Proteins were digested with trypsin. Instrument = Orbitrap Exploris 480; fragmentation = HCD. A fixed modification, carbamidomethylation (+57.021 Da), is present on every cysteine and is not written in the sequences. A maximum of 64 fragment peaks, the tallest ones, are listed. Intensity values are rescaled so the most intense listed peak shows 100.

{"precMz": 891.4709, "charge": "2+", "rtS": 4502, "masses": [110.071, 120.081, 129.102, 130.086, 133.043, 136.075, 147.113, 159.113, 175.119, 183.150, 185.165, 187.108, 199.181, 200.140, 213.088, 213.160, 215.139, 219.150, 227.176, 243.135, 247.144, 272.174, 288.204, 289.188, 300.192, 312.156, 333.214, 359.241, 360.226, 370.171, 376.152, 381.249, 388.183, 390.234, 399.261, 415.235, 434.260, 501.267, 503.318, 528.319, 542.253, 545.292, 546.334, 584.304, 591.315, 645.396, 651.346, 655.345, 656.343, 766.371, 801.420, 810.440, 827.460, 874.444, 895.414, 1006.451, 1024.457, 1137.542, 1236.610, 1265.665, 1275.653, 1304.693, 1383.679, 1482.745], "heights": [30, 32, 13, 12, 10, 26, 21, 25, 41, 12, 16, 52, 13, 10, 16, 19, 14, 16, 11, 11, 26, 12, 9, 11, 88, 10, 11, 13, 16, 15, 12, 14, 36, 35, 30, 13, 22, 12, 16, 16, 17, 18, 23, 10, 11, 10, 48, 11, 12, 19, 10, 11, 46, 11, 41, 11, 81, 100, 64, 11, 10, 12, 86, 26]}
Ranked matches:
#1 SVIVFVLEEDYEAIR (99%)
Modifications: none
Molecular formula: C82H128N18O26
Theoretical neutral mass: 1780.9247 Da
Precursor mass error: +1.4 ppm
Measured neutral mass: 1780.927 Da
Assigned peaks: y9 = 1137.54 | b3 = 300.19 | y11 = 1383.68 | y8 = 1024.46 | y10 = 1236.61 | b2 = 187.11 | y5 = 651.35 | y7 = 895.41 | y1 = 175.12 | immonium F = 120.08 | b4 = 399.26 | immonium Y = 136.08 | y12 = 1482.75 | VF internal = 247.14 | a2 = 159.11 | b5 = 546.33 | y6 = 766.37 | VI internal = 213.16 | VF-CO internal = 219.15 | b5-H2O = 528.32 | IVF internal = 360.23 | VI-CO internal = 185.17 | LE-CO internal = 215.14 | b4-H2O = 381.25 | y3 = 359.24 | y8-H2O = 1006.45 | LE internal = 243.14 | b6 = 645.40 | y2 = 288.20